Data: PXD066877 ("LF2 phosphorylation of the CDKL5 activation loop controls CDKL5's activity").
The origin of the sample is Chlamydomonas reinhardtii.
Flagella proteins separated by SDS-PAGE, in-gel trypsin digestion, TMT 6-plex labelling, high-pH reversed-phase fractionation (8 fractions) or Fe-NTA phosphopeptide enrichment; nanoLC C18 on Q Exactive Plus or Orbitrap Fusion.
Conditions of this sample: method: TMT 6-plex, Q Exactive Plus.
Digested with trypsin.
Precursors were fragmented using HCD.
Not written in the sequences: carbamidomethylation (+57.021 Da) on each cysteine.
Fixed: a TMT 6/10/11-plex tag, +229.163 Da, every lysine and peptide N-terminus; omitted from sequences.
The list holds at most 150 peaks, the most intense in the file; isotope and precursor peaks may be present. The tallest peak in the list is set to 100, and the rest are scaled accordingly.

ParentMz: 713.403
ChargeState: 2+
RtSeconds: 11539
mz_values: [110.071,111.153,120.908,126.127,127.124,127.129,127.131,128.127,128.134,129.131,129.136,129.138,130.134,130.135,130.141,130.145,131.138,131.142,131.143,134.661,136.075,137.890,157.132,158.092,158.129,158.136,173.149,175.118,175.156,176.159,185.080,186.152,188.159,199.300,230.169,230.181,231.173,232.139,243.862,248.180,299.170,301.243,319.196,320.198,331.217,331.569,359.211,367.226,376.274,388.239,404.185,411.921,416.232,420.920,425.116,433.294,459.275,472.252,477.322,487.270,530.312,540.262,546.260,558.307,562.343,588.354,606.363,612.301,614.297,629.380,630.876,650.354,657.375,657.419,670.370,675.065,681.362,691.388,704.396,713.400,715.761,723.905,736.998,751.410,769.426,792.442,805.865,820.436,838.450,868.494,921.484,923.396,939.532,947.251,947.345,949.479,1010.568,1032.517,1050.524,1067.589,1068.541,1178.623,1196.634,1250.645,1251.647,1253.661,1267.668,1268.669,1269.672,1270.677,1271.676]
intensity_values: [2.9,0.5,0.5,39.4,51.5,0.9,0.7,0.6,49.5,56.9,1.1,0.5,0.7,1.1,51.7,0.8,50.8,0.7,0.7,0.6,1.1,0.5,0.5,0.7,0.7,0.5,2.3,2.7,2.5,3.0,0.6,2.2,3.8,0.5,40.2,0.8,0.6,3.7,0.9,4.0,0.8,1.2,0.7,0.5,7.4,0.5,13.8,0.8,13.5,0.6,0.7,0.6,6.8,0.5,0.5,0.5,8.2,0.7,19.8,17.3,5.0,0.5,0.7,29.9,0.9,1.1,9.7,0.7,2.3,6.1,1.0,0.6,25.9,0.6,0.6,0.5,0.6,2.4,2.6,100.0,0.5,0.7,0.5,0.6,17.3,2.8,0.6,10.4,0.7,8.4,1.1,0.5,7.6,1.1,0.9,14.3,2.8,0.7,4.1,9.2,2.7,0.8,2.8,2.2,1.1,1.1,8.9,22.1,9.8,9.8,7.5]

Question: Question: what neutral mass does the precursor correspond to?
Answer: Evaluating 2 × (m/z − 1.00728) gives 1424.791 Da.

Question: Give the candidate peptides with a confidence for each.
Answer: EGAAVYETK
Estimated confidence: confident, 99%

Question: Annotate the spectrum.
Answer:
126.127,tag reporter
127.124,tag reporter
127.129,tag reporter
127.131,tag reporter
128.127,tag reporter
128.134,tag reporter
129.131,tag reporter
129.136,tag reporter
129.138,tag reporter
130.134,tag reporter
130.135,tag reporter
130.141,tag reporter
130.145,tag reporter
131.138,tag reporter
131.142,tag reporter
131.143,tag reporter
136.075,imm. Y
230.169,whole tag
231.173,whole tag 13C
299.170,internal-GAAV
331.217,a1
359.211,b1
376.274,y1
388.239,a2
416.232,b2
459.275,a3
477.322,y2
487.270,b3
530.312,a4
558.307,b4
588.354,y3-H2O
606.363,y3
629.380,a5
657.375,b5
704.396,p-H2O++
713.400,p++
751.410,y4-H2O
769.426,y4
792.442,a6
820.436,b6
868.494,y5
921.484,a7
939.532,y6
949.479,b7
1010.568,y7
1032.517,b8-H2O
1050.524,b8
1067.589,y8

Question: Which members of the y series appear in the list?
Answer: y1, y2, y3, y4, y5, y6, y7 and y8.

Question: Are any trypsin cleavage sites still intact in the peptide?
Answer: Missed cleavages: none.